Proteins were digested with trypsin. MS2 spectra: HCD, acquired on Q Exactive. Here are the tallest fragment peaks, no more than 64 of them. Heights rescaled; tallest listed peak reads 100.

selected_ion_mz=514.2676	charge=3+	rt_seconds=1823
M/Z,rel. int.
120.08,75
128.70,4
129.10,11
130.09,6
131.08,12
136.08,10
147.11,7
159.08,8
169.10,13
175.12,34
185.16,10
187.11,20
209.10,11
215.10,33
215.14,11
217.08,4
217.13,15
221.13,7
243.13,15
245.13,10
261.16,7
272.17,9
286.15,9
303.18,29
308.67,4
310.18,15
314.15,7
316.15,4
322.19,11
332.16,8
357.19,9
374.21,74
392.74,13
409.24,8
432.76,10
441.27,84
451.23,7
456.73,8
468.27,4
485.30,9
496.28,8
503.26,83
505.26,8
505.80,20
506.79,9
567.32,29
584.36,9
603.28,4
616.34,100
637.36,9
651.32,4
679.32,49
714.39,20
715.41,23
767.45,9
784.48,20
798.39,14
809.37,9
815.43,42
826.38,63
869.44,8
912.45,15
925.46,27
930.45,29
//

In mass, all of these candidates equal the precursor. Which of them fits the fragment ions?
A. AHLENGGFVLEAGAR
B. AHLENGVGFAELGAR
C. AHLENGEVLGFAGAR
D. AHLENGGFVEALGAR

AHLENGGFVLEAGAR, candidate A.

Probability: 99%
Assignments: 616.34 y(6), 503.26 y(5), 120.08 imm. F, 374.21 y(4), 826.38 b(8), 679.32 b(7), 175.12 y(1), 303.18 y(3), 925.46 b(9), 715.41 y(7), 243.13 int. LE, 798.39 a(8), 322.19 b(3), 209.10 b(2), 215.14 int. LE-CO, 286.15 y(3)-NH3, 357.19 y(4)-NH3, 451.23 b(4), 308.67 y(6)²⁺, 651.32 a(7)
Another precursor seems to contribute: VDTFASVYK (2+, m/z 515.27): 147.11 y(1), 215.10 b(2), 310.18 y(2), 316.15 b(3), 409.24 y(3), 496.28 y(4), 714.39 y(6), 815.43 y(7), 930.45 y(8)